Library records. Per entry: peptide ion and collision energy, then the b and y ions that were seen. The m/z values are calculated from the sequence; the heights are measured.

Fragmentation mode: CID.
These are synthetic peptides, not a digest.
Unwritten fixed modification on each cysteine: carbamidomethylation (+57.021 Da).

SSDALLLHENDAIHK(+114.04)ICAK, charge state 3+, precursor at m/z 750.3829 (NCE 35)
246.1360; 1 (y4(2+)) | 290.0983; 9 (b3) | 361.1354; 13 (b4) | 367.2049; 5 (y5(2+)) | 378.1806; 15 (y3) | 419.2269; 2 (b8(2+)) | 435.7343; 26 (y6(2+)) | 474.2195; 13 (b5) |
483.7482; 3 (b9(2+)) | 491.2646; 15 (y4) | 492.2764; 12 (y7(2+)) | 527.7949; 44 (y8(2+)) | 585.3084; 17 (y9(2+)) | 587.3035; 16 (b6) | 598.2831; 10 (b11(2+)) | 633.8017; 11 (b12(2+)) |
642.3299; 10 (y10(2+)) | 690.3437; 8 (b13(2+)) | 700.3876; 22 (b7) | 706.8512; 67 (y11(2+)) | 733.4025; 71 (y5) | 758.8732; 4 (b14(2+)) | 775.3806; 100 (y12(2+)) | 831.9227; 94 (y13(2+)) |
837.4465; 12 (b8) | 870.4614; 29 (y6) | 879.9421; 17 (b15(2+)) | 888.4647; 59 (y14(2+)) | 936.4841; 10 (b16(2+)) | 945.0067; 37 (y15(2+)) | 966.4891; 13 (b9) | 980.5253; 13 (y16(2+)) |
983.5455; 10 (y7) | 1016.4995; 9 (b17(2+)) | 1038.0387; 21 (y17(2+)) | 1052.0181; 12 (b18(2+)) | 1054.5826; 10 (y8) | 1080.5320; 4 (b10) | 1081.5548; 3 (y18(2+)) | 1169.6095; 2 (y9) |
1195.5590; 14 (b11) | 1266.5961; 6 (b12) | 1283.6525; 4 (y10) | 1379.6802; 7 (b13) | 1412.6951; 3 (y11)

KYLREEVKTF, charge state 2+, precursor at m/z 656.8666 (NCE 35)
267.1339; 11 (y2) | 395.2289; 9 (y3) | 405.2496; 2 (b3) | 459.7558; 6 (b7(2+)) | 494.2973; 10 (y4) | 511.2875; 2 (y8(2+)) | 523.8033; 100 (b8(2+)) | 561.3508; 4 (b4) |
574.3271; 79 (b9(2+)) | 592.8192; 17 (y9(2+)) | 623.3399; 2 (y5) | 690.3933; 3 (b5) | 819.4359; 24 (b6) | 908.4836; 2 (y7) | 918.5043; 44 (b7) | 1021.5677; 5 (y8) |
1046.5994; 29 (b8) | 1184.6310; 4 (y9)

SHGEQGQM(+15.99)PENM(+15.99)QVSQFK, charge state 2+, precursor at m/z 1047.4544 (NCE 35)
411.1623; 8 (b4) | 509.2718; 28 (y4) | 539.2208; 12 (b5) | 608.3402; 8 (y5) | 724.3009; 20 (b7) | 736.3988; 8 (y6) | 871.3363; 56 (b8) | 883.4342; 12 (y7) |
935.4089; 40 (y16(2+)) | 974.4016; 28 (b17(2+)) | 997.4772; 28 (y8) | 1097.4316; 12 (b10) | 1211.4746; 8 (b11) | 1223.5725; 100 (y10) | 1358.5100; 4 (b12) | 1370.6079; 20 (y11) |
1486.5686; 4 (b13) | 1555.6880; 16 (y13) | 1585.6370; 24 (b14) | 1672.6689; 4 (b15) | 1683.7465; 4 (y14) | 1869.8105; 8 (y16)

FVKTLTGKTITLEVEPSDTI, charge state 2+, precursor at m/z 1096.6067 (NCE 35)
476.2867; 2 (b4) | 532.2613; 64 (y5) | 589.3708; 2 (b5) | 661.3039; 11 (y6) | 690.4185; 5 (b6) | 747.4399; 2 (b7) | 751.9011; 1 (y14(2+)) | 760.3723; 6 (y7) |
766.4583; 2 (b14(2+)) | 830.9796; 9 (b15(2+)) | 875.5349; 12 (b8) | 889.4149; 18 (y8) | 923.0220; 2 (b17(2+)) | 973.5383; 9 (y18(2+)) | 976.5826; 3 (b9) | 980.5355; 45 (b18(2+)) |
1002.4990; 6 (y9) | 1023.0724; 2 (y19(2+)) | 1031.0593; 19 (b19(2+)) | 1190.7144; 11 (b11) | 1216.6307; 2 (y11) | 1303.7983; 49 (b12) | 1317.6783; 2 (y12) | 1432.8409; 22 (b13) |
1445.7733; 2 (y13) | 1502.7948; 7 (y14) | 1531.9094; 42 (b14) | 1603.8425; 8 (y15) | 1660.9520; 100 (b15) | 1716.9265; 2 (y16) | 1817.9742; 4 (y17)

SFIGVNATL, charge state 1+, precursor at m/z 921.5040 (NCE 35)
405.2133; 3 (b4) | 418.2296; 8 (y4) | 504.2816; 25 (b5) | 517.2980; 6 (y5) | 574.3195; 20 (y6) | 618.3246; 12 (b6) | 687.4036; 52 (y7) | 689.3617; 100 (b7) |
790.4094; 82 (b8) | 834.4720; 2 (y8)

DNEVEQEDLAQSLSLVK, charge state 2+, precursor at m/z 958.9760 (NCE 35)
359.2653; 26 (y3) | 446.2973; 52 (y4) | 458.1881; 18 (b4) | 559.3813; 15 (y5) | 587.2308; 15 (b5) | 601.8350; 2 (y11(2+)) | 646.4134; 70 (y6) | 665.8643; 2 (y12(2+)) |
715.2893; 12 (b6) | 730.3856; 2 (y13(2+)) | 774.4720; 68 (y7) | 844.3319; 31 (b7) | 845.5091; 100 (y8) | 901.4625; 14 (y16(2+)) | 1072.4429; 35 (b9) | 1073.6201; 87 (y10) |
1143.4800; 45 (b10) | 1202.6627; 54 (y11) | 1271.5386; 31 (b11) | 1330.7213; 52 (y12) | 1358.5707; 10 (b12) | 1459.7639; 66 (y13) | 1471.6547; 19 (b13) | 1558.8323; 20 (y14) |
1671.7708; 6 (b15) | 1770.8392; 22 (b16)

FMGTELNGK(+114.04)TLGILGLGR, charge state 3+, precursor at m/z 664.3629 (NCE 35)
232.1404; 3 (y2) | 258.1686; 1 (y5(2+)) | 279.1162; 5 (b2) | 345.2245; 6 (y3) | 402.2459; 56 (y4) | 437.1853; 2 (b4) | 450.2873; 2 (y9(2+)) | 515.3300; 33 (y5) |
546.7607; 1 (b9(2+)) | 566.2279; 6 (b5) | 571.3562; 4 (y10(2+)) | 597.2846; 3 (b10(2+)) | 599.8669; 8 (y11(2+)) | 628.4141; 13 (y6) | 653.8267; 5 (b11(2+)) | 656.8884; 1 (y12(2+)) |
679.3120; 6 (b6) | 682.3373; 3 (b12(2+)) | 685.4355; 42 (y7) | 713.4304; 12 (y13(2+)) | 738.8794; 9 (b13(2+)) | 777.9517; 7 (y14(2+)) | 793.3549; 5 (b7) | 795.4214; 15 (b14(2+)) |
798.5196; 10 (y8) | 823.9322; 5 (b15(2+)) | 828.4756; 4 (y15(2+)) | 850.3763; 2 (b8) | 856.9863; 100 (y16(2+)) | 880.4742; 4 (b16(2+)) | 899.5673; 6 (y9) | 908.9849; 2 (b17(2+)) |
922.5065; 5 (y17(2+)) | 1092.5143; 2 (b9) | 1198.7267; 1 (y11)

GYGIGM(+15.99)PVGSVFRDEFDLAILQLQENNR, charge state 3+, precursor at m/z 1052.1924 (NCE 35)
403.2048; 8 (y3) | 532.2474; 22 (y4) | 564.3120; 1 (y9(2+)) | 595.2545; 3 (b6) | 660.3060; 41 (y5) | 726.8506; 3 (b14(2+)) | 773.3900; 47 (y6) | 791.3756; 9 (b8) |
848.3971; 2 (b9) | 864.9061; 3 (b16(2+)) | 901.4486; 55 (y7) | 922.4196; 15 (b17(2+)) | 935.4291; 2 (b10) | 978.9617; 19 (b18(2+)) | 987.5056; 6 (y16(2+)) | 1014.5327; 100 (y8) |
1034.4976; 4 (b11) | 1071.0222; 30 (b20(2+)) | 1110.5740; 9 (y18(2+)) | 1127.6167; 65 (y9) | 1154.0901; 4 (y19(2+)) | 1181.5659; 4 (b12) | 1182.6007; 23 (y20(2+)) | 1191.5935; 46 (b22(2+)) |
1198.6538; 15 (y10) | 1232.1350; 2 (y21(2+)) | 1248.1356; 44 (b23(2+)) | 1280.6614; 51 (y22(2+)) | 1311.7379; 16 (y11) | 1337.6671; 1 (b13) | 1354.1791; 6 (y23(2+)) | 1376.6862; 18 (b25(2+)) |
1382.6898; 23 (y24(2+)) | 1426.7649; 4 (y12) | 1433.7076; 13 (b26(2+)) | 1452.6940; 1 (b14) | 1467.7426; 1 (y26(2+)) | 1490.7291; 7 (b27(2+)) | 1573.8333; 1 (y13) | 1581.7366; 1 (b15) |
1843.8319; 1 (b17) | 1956.9160; 1 (b18)

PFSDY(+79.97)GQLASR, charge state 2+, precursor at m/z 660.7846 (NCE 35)
245.1284; 17 (b2) | 262.1510; 13 (y2) | 316.1797; 1 (y6(2+)) | 332.1605; 11 (b3) | 333.1881; 23 (y3) | 446.2722; 22 (y4) | 447.1874; 37 (b4) | 495.2080; 2 (y8(2+)) |
538.7241; 9 (y9(2+)) | 574.3307; 5 (y5) | 612.2582; 26 (y10(2+)) | 631.3522; 24 (y6) | 690.2171; 6 (b5) | 747.2385; 1 (b6) | 874.3818; 64 (y7) | 875.2971; 20 (b7) |
988.3812; 10 (b8) | 989.4088; 27 (y8) | 1059.4183; 12 (b9) | 1076.4408; 100 (y9) | 1146.4503; 1 (b10) | 1223.5093; 9 (y10)

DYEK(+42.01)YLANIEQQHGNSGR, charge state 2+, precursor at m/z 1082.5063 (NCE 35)
319.1725; 2 (y3) | 408.1401; 4 (b3) | 433.2154; 6 (y4) | 490.2368; 34 (y5) | 506.7314; 3 (y9(2+)) | 563.2734; 4 (y10(2+)) | 578.2457; 24 (b4) | 620.2949; 7 (y11(2+)) |
627.2958; 60 (y6) | 705.3328; 4 (b11(2+)) | 712.3555; 5 (y13(2+)) | 741.3090; 25 (b5) | 755.3543; 30 (y7) | 793.8871; 15 (y14(2+)) | 837.8915; 1 (b13(2+)) | 854.3931; 18 (b6) |
866.4023; 27 (b14(2+)) | 878.9399; 30 (y15(2+)) | 883.4129; 53 (y8) | 923.4238; 3 (b15(2+)) | 925.4302; 10 (b7) | 943.4612; 6 (y16(2+)) | 966.9398; 3 (b16(2+)) | 995.4505; 17 (b17(2+)) |
1012.4555; 100 (y9) | 1024.9929; 75 (y17(2+)) | 1039.4731; 22 (b8) | 1125.5396; 30 (y10) | 1152.5571; 42 (b9) | 1239.5825; 72 (y11) | 1281.5997; 10 (b10) | 1310.6196; 89 (y12) |
1409.6583; 7 (b11) | 1423.7036; 55 (y13) | 1537.7169; 8 (b12) | 1586.7670; 21 (y14) | 1674.7759; 11 (b13) | 1731.7972; 4 (b14) | 1756.8726; 3 (y15) | 1845.8402; 12 (b15)

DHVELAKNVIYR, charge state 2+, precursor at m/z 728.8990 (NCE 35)
253.0931; 16 (b2) | 338.1823; 5 (y2) | 352.1616; 12 (b3) | 451.2664; 5 (y3) | 481.2041; 13 (b4) | 488.8005; 1 (y8(2+)) | 550.3348; 4 (y4) | 553.3218; 1 (y9(2+)) |
594.2882; 13 (b5) | 602.8561; 16 (y10(2+)) | 664.3777; 24 (y5) | 665.3253; 21 (b6) | 671.3855; 100 (y11(2+)) | 792.4727; 19 (y6) | 793.4203; 11 (b7) | 863.5098; 31 (y7) |
976.5938; 22 (y8) | 1006.5316; 4 (b9) | 1105.6365; 38 (y9) | 1119.6157; 4 (b10) | 1204.7048; 14 (y10) | 1282.6790; 5 (b11)

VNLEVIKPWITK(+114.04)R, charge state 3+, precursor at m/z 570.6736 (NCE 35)
214.1186; 20 (b2) | 327.2027; 9 (b3) | 417.2568; 2 (y2) | 456.2453; 9 (b4) | 457.7640; 26 (y6(2+)) | 518.3045; 8 (y3) | 521.8115; 20 (y7(2+)) | 540.3160; 1 (b9(2+)) |
555.3137; 11 (b5) | 578.3535; 11 (y8(2+)) | 627.8877; 58 (y9(2+)) | 631.3886; 3 (y4) | 647.3819; 1 (b11(2+)) | 668.3978; 6 (b6) | 692.4090; 65 (y10(2+)) | 748.9510; 100 (y11(2+)) |
796.4927; 2 (b7) | 805.9725; 10 (y12(2+)) | 817.4679; 1 (y5) | 914.5207; 11 (y6)

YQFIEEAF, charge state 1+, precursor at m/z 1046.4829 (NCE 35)
439.1976; 10 (b3) | 495.2086; 1 (y4) | 552.2817; 8 (b4) | 608.2926; 3 (y5) | 681.3243; 14 (b5) | 755.3610; 8 (y6) | 810.3668; 30 (b6) | 881.4039; 100 (b7)